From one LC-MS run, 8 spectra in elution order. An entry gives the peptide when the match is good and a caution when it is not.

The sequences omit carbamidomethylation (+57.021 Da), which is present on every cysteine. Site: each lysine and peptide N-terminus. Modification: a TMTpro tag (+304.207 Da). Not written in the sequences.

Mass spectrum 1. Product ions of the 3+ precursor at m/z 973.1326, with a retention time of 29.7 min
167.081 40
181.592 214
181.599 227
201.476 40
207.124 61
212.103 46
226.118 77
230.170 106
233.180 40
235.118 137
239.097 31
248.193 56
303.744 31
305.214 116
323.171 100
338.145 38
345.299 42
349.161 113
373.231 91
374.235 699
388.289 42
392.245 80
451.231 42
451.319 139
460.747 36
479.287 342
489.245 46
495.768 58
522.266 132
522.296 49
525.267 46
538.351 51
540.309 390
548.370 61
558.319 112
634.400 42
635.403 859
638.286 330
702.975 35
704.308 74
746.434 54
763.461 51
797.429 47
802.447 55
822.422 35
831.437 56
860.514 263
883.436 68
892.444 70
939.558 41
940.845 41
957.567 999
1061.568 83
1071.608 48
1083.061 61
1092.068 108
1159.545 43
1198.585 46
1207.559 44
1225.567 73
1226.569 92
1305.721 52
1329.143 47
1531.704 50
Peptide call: S(+79.97)PS(+79.97)PPQQAPNGSPHNPPQPSK
P(correct): 45%
Next best: S(+79.97)PSPPQQAPNGS(+79.97)PHNPPQPSK, probability 35%; SPS(+79.97)PPQQAPNGS(+79.97)PHNPPQPSK, probability 15%
Localization is not certain.
Peak annotations, taking the likeliest candidate:
207.124	internal PH-CO
212.103	internal PN
226.118	internal PQ
235.118	internal PH
305.214	cleaved tag
323.171	internal PPQ
349.161	internal PHN
373.231	y4-H2O++
451.231	internal PPQQ
451.319	y1
479.287	y6++
522.266	internal PPQQA
538.351	y2
635.403	y3
638.286	b3-H3PO4
746.434	y4-NH3
763.461	y4
822.422	y13-NH3++
860.514	y5
939.558	y6-H2O
957.567	y6
1071.608	y7
1083.061	y18-NH3++
1159.545	b8-H3PO4
1305.721	y9

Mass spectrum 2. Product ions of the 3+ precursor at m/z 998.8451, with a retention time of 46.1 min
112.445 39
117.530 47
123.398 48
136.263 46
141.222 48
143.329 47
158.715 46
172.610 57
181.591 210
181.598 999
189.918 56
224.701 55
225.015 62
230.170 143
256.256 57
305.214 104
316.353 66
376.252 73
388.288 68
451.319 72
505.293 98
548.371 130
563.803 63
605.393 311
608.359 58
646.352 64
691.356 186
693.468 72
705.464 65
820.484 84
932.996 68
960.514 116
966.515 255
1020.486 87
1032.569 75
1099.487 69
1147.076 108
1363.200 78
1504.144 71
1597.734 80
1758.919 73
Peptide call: AEADASGNLTKES(+79.97)PDTNGPK
P(correct): 80%
Next best: AEADASGNLT(+79.97)KESPDTNGPK, probability 10%
Localization is not certain.
Peak annotations, taking the likeliest candidate:
305.214	cleaved tag
376.252	b1
451.319	y1
505.293	b2
548.371	y2
605.393	y3
691.356	b4
820.484	y5
932.996	b13-H3PO4++
1020.486	b8
1032.569	y7

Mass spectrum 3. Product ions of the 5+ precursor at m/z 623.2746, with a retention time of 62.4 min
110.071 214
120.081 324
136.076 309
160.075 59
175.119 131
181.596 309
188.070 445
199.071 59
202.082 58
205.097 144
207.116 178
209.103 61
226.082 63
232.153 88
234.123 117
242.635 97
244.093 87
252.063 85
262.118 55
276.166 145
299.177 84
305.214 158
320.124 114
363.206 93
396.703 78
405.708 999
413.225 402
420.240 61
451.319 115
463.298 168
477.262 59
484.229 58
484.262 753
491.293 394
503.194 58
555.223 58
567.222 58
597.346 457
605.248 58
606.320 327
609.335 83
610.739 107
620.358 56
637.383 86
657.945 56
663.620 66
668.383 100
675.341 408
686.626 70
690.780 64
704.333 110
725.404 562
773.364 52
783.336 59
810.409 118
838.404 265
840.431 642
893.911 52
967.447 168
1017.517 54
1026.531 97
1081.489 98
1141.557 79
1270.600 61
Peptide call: WDS(+79.97)YENFNQHHEDSVDGALAHTR
P(correct): 99%
Peak annotations:
110.071	immonium H
120.081	immonium F
136.076	immonium Y
175.119	y1
207.116	y3++
209.103	internal AH
226.082	internal EN-H2O
234.123	y4-NH3++
242.635	y4++
244.093	internal EN
262.118	internal NF
276.166	y2
299.177	y5++
305.214	cleaved tag
363.206	y7++
413.225	y3
463.298	a1
484.262	y4
491.293	b1
597.346	y5
606.320	b2
668.383	y6
675.341	b3-H3PO4
704.333	y13++
725.404	y7
838.404	b4-H3PO4
840.431	y8
893.911	y16++
967.447	y17++
1026.531	y10
1081.489	b6-H3PO4
1141.557	y11
1270.600	y12

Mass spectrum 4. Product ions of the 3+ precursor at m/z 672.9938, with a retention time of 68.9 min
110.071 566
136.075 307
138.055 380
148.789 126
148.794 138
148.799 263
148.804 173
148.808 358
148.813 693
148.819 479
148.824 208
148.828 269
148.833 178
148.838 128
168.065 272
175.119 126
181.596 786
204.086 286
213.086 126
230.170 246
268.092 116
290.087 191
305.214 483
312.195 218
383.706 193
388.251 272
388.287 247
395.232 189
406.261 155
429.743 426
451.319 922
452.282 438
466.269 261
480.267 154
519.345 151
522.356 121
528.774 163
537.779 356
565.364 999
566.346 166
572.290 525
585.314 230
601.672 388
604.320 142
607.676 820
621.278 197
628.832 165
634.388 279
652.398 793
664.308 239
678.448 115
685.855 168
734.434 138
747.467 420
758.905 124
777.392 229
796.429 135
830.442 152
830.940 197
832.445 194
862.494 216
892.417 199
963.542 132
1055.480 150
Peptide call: FLSHS(+79.97)TDS(+79.97)LNK
P(correct): 98%
Peak annotations:
110.071	immonium H
305.214	cleaved tag
395.232	b4++
429.743	b5-H3PO4++
451.319	y1
452.282	b1
480.267	b6-H3PO4++
537.779	b7-H3PO4++
565.364	b2
621.278	b8-H3PO4++
634.388	b3-H2O
652.398	b3
678.448	y3
747.467	y4-H3PO4
862.494	y5-H3PO4
963.542	y6-H3PO4

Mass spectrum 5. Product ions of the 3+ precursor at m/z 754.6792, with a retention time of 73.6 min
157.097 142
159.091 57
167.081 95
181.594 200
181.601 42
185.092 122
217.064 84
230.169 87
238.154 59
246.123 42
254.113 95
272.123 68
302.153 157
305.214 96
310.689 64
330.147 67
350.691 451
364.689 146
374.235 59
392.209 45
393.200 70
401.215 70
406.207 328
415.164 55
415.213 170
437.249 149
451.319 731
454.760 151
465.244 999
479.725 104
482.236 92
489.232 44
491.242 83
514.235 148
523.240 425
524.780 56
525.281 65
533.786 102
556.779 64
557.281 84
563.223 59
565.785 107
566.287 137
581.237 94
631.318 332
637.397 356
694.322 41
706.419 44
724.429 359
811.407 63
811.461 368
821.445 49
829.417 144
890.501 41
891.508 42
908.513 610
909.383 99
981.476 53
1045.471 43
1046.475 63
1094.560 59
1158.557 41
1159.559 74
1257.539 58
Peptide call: CPS(+79.97)PTM(+15.99)S(+79.97)LPSSWK
P(correct): 98%
Peak annotations:
157.097	internal PS-CO
159.091	immonium W
167.081	internal PS-H2O
185.092	internal PS
254.113	internal PSS-H2O
272.123	internal PSS
305.214	cleaved tag
310.689	y2-NH3++
437.249	a1
451.319	y1
454.760	y5++
465.244	b1
631.318	b3-H3PO4
637.397	y2
706.419	y3-H2O
724.429	y3
811.461	y4
829.417	b5-H3PO4
890.501	y5-H2O
891.508	y5-H2O isotope
908.513	y5
909.383	b5-H2O

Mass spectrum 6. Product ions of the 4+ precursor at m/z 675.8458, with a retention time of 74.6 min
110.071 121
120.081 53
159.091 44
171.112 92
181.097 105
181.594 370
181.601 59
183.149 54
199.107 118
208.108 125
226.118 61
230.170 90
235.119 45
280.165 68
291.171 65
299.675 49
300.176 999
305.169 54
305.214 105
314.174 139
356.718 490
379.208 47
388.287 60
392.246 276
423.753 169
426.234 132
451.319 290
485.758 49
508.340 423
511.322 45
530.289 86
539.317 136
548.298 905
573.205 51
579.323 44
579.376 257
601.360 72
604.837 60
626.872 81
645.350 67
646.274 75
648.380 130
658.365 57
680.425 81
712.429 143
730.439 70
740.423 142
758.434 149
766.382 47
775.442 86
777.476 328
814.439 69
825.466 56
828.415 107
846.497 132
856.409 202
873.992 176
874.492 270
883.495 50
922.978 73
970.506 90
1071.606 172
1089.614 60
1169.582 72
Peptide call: SSS(+79.97)PLPTVQLHPQS(+79.97)PTAGK
P(correct): 80%
Next best: SS(+79.97)SPLPTVQLHPQS(+79.97)PTAGK, probability 15%
Localization is not certain.
Peak annotations, taking the likeliest candidate:
110.071	immonium H
171.112	internal PT-CO
181.097	internal PT-H2O
199.107	internal PT
226.118	internal PQ
235.119	internal HP
305.214	cleaved tag
379.208	internal QLH
392.246	b1
423.753	y6-H3PO4++
426.234	internal PTVQ
451.319	y1
508.340	y2
539.317	internal PTVQL
548.298	b3-H3PO4
579.376	y3
604.837	y9-H3PO4++
645.350	b4-H3PO4
646.274	b3
680.425	y4
758.434	b5-H3PO4
777.476	y5
825.466	y13-H3PO4++
828.415	a5
846.497	y6-H3PO4
856.409	b5
873.992	y14-H3PO4++
874.492	y14-H3PO4++ isotope
922.978	y14++
1071.606	y8-H3PO4
1169.582	y8

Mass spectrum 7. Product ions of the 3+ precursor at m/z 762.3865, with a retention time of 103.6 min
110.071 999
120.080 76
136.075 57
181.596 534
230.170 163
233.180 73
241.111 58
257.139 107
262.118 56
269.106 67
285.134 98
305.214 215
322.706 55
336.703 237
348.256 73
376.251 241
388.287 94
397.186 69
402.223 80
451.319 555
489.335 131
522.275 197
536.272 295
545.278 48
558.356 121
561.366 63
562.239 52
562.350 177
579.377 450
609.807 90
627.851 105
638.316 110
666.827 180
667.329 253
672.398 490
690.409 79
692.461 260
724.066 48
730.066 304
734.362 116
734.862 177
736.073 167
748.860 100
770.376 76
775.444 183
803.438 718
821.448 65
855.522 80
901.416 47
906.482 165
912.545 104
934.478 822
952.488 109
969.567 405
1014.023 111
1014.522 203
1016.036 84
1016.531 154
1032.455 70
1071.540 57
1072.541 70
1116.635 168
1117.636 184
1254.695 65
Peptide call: ALS(+79.97)NMMHFGGYIQK
P(correct): 99%
Peak annotations:
110.071	immonium H
120.080	immonium F
136.075	immonium Y
241.111	internal MH-CO
257.139	internal HF-CO
262.118	internal FGG
269.106	internal MH
285.134	internal HF
305.214	cleaved tag
348.256	a1
376.251	b1
451.319	y1
489.335	b2
536.272	b7-H3PO4++
558.356	b3-H3PO4
561.366	y2-H2O
562.350	y2-NH3
579.377	y2
609.807	b8-H3PO4++
638.316	b3-H2O
666.827	b10-H3PO4++
667.329	b10-H3PO4++ isotope
672.398	b4-H3PO4
692.461	y3
770.376	b4
803.438	b5-H3PO4
855.522	y4
901.416	b5
912.545	y5
934.478	b6-H3PO4
969.567	y6
1032.455	b6
1071.540	b7-H3PO4
1072.541	b7-H3PO4 isotope
1116.635	y7
1117.636	y7 isotope

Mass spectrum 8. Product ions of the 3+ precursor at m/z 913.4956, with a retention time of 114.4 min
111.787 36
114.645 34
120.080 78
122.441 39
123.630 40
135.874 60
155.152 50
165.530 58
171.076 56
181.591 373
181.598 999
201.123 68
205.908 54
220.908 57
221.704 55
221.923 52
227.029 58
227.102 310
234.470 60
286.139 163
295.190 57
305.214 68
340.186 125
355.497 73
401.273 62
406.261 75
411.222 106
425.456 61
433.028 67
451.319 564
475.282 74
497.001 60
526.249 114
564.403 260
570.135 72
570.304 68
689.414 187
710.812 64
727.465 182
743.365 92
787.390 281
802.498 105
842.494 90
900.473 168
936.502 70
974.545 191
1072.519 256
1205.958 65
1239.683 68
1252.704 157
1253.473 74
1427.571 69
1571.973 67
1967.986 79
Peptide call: TS(+79.97)TILGDITSIPELADYIK
P(correct): 80%
Next best: TST(+79.97)ILGDITSIPELADYIK, probability 15%
Localization is not certain.
Peak annotations, taking the likeliest candidate:
286.139	internal LGD
305.214	cleaved tag
340.186	internal IPE
406.261	b1
411.222	internal PELA
451.319	y1
475.282	b2-H3PO4
526.249	internal PELAD
564.403	y2
689.414	b4-H3PO4
727.465	y3
787.390	b4
802.498	b5-H3PO4
842.494	y4
900.473	b5
974.545	b7-H3PO4
1072.519	b7
1252.704	y8

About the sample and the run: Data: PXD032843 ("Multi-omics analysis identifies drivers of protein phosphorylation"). Material from Mus musculus was analysed. Recorded for this sample: strain: Collaborative Cross strains (mixed in multiplex); material: heart; treatment: fasted 6 hours; extract: Fe-NTA phosphopeptide enrichment; multiplexed samples: male and female mice of 58 Collaborative Cross strains plus pooled reference. Proteolysis was carried out with trypsin. Fragmentation: HCD.